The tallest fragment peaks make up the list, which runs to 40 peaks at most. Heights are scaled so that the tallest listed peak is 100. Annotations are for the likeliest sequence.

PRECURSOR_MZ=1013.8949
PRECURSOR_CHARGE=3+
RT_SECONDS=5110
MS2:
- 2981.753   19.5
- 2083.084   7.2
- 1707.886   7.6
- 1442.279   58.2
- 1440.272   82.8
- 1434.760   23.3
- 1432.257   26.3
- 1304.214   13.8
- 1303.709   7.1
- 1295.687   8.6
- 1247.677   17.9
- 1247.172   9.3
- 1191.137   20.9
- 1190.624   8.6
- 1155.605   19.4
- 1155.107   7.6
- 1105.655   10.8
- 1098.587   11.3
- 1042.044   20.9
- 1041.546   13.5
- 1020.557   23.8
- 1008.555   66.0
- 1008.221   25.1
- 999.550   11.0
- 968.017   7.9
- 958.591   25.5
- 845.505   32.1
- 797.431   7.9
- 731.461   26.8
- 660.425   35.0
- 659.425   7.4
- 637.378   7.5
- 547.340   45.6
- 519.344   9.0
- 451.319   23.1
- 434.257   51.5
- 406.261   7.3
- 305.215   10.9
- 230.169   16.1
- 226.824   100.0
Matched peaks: whole tag 305.22 | a1 406.26 | b1 434.26 | y1 451.32 | a2 519.34 | b2 547.34 | y3 637.38 | b3 660.43 | b4 731.46 | y12(2+) 797.43 | b5 845.51 | b6 958.59 | y15(2+) 968.02 | p-17(3+) 1008.22 | p-17(3+) iso1 1008.56 | y7 1020.56 | y16(2+) 1041.55 | y16(2+) iso1 1042.04 | b7 1105.66 | y18(2+) 1155.11 | y18(2+) iso1 1155.61 | y19(2+) 1190.62 | y20(2+) 1247.17 | y20(2+) iso1 1247.68 | y21(2+) 1303.71 | y21(2+) iso1 1304.21 | y13 1707.89
Top candidate: (tmtpro)-EILANIFNLNSQTTRPGTQGEK(tmtpro) - confident
Elemental formula: C120[13C]14H221N33[15N]4O42 | Calculated monoisotopic mass: 3038.6646 Da | Explained intensity: 58% | Cleavages seen: 12 of 21 | Source protein: histidine kinase (Bd1335, Q6MNC4) | Taxon: Bdellovibrio bacteriovorus

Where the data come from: Species sampled: Bdellovibrio bacteriovorus HD100. Sample details: strain: HD100 and K-12 MG1655; material: cell pellet; genotype: wild type; medium: Ca/HEPES buffer. The proteins had been digested by trypsin. Instrument: Orbitrap Fusion Lumos.